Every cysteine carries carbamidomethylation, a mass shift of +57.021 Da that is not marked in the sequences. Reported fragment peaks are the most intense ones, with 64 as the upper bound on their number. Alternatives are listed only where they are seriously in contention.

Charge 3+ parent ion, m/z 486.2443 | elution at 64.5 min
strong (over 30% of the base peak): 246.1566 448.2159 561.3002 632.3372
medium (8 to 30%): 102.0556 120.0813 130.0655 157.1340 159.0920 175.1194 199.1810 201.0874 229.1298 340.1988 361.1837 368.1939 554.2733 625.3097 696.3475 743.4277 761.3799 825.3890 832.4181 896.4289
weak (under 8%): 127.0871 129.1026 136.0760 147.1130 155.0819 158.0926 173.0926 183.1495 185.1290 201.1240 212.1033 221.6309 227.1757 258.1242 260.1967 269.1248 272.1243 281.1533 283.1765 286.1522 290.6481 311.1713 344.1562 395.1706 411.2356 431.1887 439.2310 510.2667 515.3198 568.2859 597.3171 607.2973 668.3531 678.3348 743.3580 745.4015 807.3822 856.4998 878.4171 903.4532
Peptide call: GPGGVWAAEAISDAR, probability 99%
Mass error: +0.3 ppm
Bond coverage: 13 of 14
Measured neutral mass: 1455.711 Da
Order not shown by the fragments: G1-P2
Peak identities: 102.06 is E immonium, 127.09 is a2, 155.08 is b2, 157.13 is internal-AI-28, 158.09 is y1-17, 159.09 is W immonium, 173.09 is internal-AE-28, 175.12 is y1, 185.13 is internal-AI, 201.09 is internal-AE, 201.12 is internal-IS, 212.10 is b3, 229.13 is y2-17, 246.16 is y2, 258.12 is internal-WA, 269.12 is b4, 272.12 is internal-AAE, 281.15 is y5(2+), 311.17 is internal-PGGV, 340.20 is a5, 344.16 is y3-17, 361.18 is y3, 368.19 is b5, 431.19 is y4-17, 448.22 is y4, 554.27 is b6, 561.30 is y5, 568.29 is internal-PGGVWA, 597.32 is a7, 607.30 is b7-18, 625.31 is b7, 632.34 is y6, 668.35 is a8, 678.33 is b8-18, 696.35 is b8, 761.38 is y7, 807.38 is b9-18, 825.39 is b9, 832.42 is y8, 878.42 is b10-18, 896.43 is b10, 903.45 is y9

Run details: Species sampled: Homo sapiens. The technique used to fragment the peptides was HCD.